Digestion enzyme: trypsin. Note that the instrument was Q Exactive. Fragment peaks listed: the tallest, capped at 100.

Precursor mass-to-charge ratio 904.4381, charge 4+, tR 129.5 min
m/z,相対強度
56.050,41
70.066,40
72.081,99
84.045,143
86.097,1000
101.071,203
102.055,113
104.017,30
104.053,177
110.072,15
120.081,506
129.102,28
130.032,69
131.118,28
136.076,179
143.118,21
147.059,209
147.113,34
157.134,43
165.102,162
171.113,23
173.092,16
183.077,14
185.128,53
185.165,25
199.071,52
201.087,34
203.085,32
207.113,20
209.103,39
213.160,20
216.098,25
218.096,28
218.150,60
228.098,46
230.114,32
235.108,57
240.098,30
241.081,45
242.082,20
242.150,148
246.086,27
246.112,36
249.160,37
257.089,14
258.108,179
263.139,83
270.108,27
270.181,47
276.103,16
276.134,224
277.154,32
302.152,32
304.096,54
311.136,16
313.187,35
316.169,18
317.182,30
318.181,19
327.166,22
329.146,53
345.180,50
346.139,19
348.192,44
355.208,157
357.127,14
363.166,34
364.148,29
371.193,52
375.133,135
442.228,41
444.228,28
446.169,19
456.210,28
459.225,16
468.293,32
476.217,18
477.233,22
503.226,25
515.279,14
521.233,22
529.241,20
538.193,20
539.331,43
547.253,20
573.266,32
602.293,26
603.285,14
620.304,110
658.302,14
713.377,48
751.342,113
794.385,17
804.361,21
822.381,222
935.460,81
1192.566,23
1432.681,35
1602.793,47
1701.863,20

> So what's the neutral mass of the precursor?
Neutral mass: 3613.723 Da; formula: (m/z − 1.00728) × 4.

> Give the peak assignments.
immonium L/I (86.097) | immonium F (120.081) | b2 (276.134) | b8 (822.381) | immonium Q (101.071) | immonium Y (136.076) | int(QE) (258.108) | immonium M (104.053) | y3 (355.208) | int(LQ) (242.150) | immonium E-18 (84.045) | int(EAC(pam)) (375.133) | immonium E (102.055) | b7 (751.342) | b6 (620.304) | immonium V (72.081) | b9 (935.460) | y2 (218.150) | int(AY) (235.108) | int(C(pam)E) (304.096) | int(QEA) (329.146) | int(AL) (185.128) | int(LQE) (371.193) | y6 (713.377) | y14 (1602.793) | int(LVG) (270.181) | int(AYL) (348.192) | y5 (539.331) | int(AL-28) (157.134) | int(ALQE) (442.228) | int(HA) (209.103) | int(YL-28) (249.160) | int(ALQ) (313.187) | y12 (1432.681) | int(EA) (201.087) | b3 (363.166) | y1 (147.113) | int(AVM) (302.152) | y4 (468.293) | int(YL) (277.154) | int(MA) (203.085) | int(QE-28) (230.114) | int(QE-18) (240.098) | int(EAY) (364.148) | int(MALQ) (444.228) | y1-18 (129.102) | b6-18 (602.293) | int(LV-28) (185.165) | int(QS) (216.098) | b5-18 (503.226) | int(AV) (171.113) | b11 (1192.566) | b5 (521.233) | int(EAYL) (477.233) | int(AV-28) (143.118) | int(LV) (213.160) | y15 (1701.863) | int(C(pam)EAY) (538.193) | int(AY-28) (207.113) | int(AC(pam)EA) (446.169) | b3-17 (346.139) | int(GLF) (318.181) | int(MAL) (316.169) | a8 (794.385) | int(QEA-18) (311.136) | int(EA-28) (173.092) | int(C(pam)E-28) (276.103) | immonium H (110.072) | int(EA-18) (183.077)

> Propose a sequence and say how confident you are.
  FQSSAVMALQEAC(pam)EAYLVGLFEDTNLC(pam)AIHAK (confidence 0.99)

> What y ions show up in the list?
y1, y2, y3, y4, y5, y6, y12, y14 and y15.

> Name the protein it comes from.
Histone H3.1 (H3C1, P68431), residues 85 to 116.

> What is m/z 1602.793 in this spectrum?
m/z 1602.793 corresponds to y14, i.e. the last 14 residues (GLFEDTNLCAIHAK), charge 1+.

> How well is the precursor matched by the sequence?
Theoretical m/z 904.4387; mass error -0.6 ppm.